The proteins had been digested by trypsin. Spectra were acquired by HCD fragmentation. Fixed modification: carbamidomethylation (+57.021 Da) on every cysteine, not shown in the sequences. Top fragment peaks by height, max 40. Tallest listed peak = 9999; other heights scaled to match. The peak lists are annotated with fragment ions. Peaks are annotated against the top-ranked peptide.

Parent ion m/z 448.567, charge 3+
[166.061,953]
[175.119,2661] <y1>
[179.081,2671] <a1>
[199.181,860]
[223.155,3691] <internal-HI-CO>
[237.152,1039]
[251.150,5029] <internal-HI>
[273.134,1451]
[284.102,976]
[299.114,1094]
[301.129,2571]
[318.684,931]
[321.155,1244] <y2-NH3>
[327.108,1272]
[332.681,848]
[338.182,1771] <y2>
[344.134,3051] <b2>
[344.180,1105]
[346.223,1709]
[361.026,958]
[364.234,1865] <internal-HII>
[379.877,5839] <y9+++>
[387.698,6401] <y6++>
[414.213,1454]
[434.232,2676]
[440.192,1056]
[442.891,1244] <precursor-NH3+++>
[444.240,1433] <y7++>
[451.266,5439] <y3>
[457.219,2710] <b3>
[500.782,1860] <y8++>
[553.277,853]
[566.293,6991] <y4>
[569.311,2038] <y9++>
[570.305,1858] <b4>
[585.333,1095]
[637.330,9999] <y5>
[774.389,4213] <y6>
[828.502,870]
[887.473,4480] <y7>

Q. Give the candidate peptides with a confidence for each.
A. [Carbamyl]-YHIIHADIYR
Confidence in the match: 0.99
Competing matches: none